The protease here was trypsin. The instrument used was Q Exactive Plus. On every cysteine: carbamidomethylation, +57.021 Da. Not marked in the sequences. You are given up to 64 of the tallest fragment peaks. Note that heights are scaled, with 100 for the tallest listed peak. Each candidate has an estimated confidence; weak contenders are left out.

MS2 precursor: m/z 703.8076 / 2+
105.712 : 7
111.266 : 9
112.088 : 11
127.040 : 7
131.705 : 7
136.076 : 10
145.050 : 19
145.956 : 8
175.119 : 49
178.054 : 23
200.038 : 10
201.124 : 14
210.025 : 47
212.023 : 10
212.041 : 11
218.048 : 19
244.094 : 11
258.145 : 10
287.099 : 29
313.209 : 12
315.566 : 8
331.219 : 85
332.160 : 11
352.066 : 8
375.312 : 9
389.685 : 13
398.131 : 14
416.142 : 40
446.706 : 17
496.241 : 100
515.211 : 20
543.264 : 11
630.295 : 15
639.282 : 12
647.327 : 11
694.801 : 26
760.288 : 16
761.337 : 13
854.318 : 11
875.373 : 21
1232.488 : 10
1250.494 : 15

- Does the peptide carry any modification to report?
  Yes. On the peptide: acetylation on the N-terminus.

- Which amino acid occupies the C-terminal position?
  R, arginine.

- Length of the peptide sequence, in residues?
  Residues: 14.

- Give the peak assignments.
  y1 at 175.12, y2 at 331.22, y6 at 647.33, y7^2+ at 389.69, y8^2+ at 446.71, y9^2+ at 496.24, y13^2+ at 639.28, b3 at 244.09, b5 at 416.14, b6 at 515.21, b8 at 760.29, b13 at 1232.49, y2-18 at 313.21, y5-17 at 543.26, y6-17 at 630.30, y7-17 at 761.34, y8-17 at 875.37, b5-18 at 398.13, parent-18^2+ at 694.80, GGGD internal at 287.10, immonium R-17 at 112.09

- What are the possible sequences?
  (+42.01)-SGGGDVNMSGGDRR, 99%

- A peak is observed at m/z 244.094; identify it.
  For m/z 244.094, the assignment is b3: the first 3 residues (SGG), charge 1+.

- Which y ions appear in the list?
  y1, y2, y6, y7, y8, y9 and y13.

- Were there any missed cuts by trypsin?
  Missed sites: 1, after R13.

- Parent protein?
  Cold shock domain-containing protein 4 (CSP4, Q38896), residues 2 to 15; number of other genes with the same peptide: 2.